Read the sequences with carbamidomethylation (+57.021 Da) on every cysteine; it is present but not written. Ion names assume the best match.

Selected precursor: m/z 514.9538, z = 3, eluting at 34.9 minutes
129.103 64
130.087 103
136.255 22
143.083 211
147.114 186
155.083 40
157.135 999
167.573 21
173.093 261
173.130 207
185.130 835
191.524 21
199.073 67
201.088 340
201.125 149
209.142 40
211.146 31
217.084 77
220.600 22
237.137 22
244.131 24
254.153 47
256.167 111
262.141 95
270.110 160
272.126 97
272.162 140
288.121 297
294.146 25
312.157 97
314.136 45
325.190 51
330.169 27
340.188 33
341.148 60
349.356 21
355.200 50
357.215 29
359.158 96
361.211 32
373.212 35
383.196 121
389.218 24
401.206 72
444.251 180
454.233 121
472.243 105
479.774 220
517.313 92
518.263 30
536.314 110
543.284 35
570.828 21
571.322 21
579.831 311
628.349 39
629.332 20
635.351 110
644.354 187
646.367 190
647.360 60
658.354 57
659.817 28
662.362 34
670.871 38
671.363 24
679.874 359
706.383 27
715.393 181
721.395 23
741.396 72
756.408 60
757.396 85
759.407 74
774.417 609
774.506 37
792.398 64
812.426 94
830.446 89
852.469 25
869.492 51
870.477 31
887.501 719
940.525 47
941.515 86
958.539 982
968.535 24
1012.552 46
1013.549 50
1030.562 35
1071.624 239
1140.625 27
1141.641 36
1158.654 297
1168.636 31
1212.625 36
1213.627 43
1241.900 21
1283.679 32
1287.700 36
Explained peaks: 157.135 = a2, 958.539 = y8, 185.130 = b2, 887.501 = y7, 774.417 = y6, 679.874 = y12^2+, 201.088 = AE internal, 579.831 = y10^2+, 1158.654 = y10, 288.121 = AES internal, 173.093 = AE-28 internal, 1071.624 = y9, 479.774 = y8^2+, 143.083 = AA internal, 173.130 = SL-28 internal, 644.354 = y11^2+, 147.114 = y1, 715.393 = y13^2+, 444.251 = y7^2+, 270.110 = AES-18 internal, 201.125 = SL internal, 272.162 = SLA internal, 454.233 = b5-18, 256.167 = b3, 536.314 = y9^2+, 635.351 = y11-18^2+, 472.243 = b5, 130.087 = y1-17, 312.157 = ESL-18 internal, 272.126 = AAE internal, 359.158 = AAES internal, 262.141 = y2, 517.313 = y4, 941.515 = y8-17, 757.396 = y6-17, 217.084 = ES internal, 401.206 = AESL internal, 199.073 = ES-18 internal, 129.103 = y1-18, 756.408 = y6-18, 869.492 = y7-18, 940.525 = y8-18, 254.153 = SLA-18 internal, 628.349 = y5-18, 670.871 = y12-18^2+, 1287.700 = y11, 361.211 = y3, 870.477 = y7-17, 706.383 = y13-18^2+, 330.169 = ESL internal, 244.131 = y2-18, 671.363 = y12-17^2+, 570.828 = y10-18^2+, 571.322 = y10-17^2+, 629.332 = y5-17
Possible peptides:
- LAAESLALQERVDK [99%]
Modified residues: none; Monoisotopic mass: 1541.8413 Da; Precursor mass error: -1.1 ppm; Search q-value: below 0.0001; Protein: Unconventional myosin-Va isoform X1 (LOC113499869, A0A7E5W6V9); Location: 1368-1381; Taxon: Trichoplusia ni; Measured neutral mass: 1541.840 Da; Order taken from the database: Q9-E10

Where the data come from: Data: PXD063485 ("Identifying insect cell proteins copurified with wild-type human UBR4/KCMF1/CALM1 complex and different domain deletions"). Source species: Trichoplusia ni. The sample: strain: High Five cells; material: purified recombinant human UBR4/KCMF1/CALM1 complex with copurified insect proteins; extract: HisTrap affinity and size-exclusion purification. The protease here was trypsin. How were the spectra acquired? On Orbitrap Exploris 480, using HCD.